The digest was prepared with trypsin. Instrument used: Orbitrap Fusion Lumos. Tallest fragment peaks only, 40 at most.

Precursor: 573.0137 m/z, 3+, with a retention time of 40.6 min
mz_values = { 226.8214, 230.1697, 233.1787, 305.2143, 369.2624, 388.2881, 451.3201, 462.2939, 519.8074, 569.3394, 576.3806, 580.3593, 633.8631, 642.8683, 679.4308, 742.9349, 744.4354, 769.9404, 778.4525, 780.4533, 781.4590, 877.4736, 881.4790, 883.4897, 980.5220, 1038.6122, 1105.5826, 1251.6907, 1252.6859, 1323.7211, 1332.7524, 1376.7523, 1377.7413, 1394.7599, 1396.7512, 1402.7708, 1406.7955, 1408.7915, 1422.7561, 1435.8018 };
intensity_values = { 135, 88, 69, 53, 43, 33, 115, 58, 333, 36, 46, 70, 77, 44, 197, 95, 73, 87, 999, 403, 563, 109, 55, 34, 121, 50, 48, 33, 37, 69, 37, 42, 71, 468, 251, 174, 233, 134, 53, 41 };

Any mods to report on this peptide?
Yes, a TMTpro tag on the N-terminus, a TMTpro tag on K1 and a TMTpro tag on K7.

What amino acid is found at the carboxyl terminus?
Lysine, K.

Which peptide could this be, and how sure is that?
* (+304.21)-K(+304.21)GEDVEK(+304.21): 99%

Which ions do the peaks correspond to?
305.21 (intact tag); 369.26 (b1++); 451.32 (y1); 462.29 (b3++); 519.81 (b4++); 569.34 (b5++); 580.36 (y2); 633.86 (b6++); 679.43 (y3); 980.52 (y6); 1038.61 (b4)

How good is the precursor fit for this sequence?
Calculated m/z: 573.0153; error: -2.7 ppm.

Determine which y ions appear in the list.
y1, y2, y3 and y6.

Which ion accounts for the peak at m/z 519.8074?
The peak at m/z 519.8074 is the ion b4++, which here means the first 4 residues (KGED), charge 2+.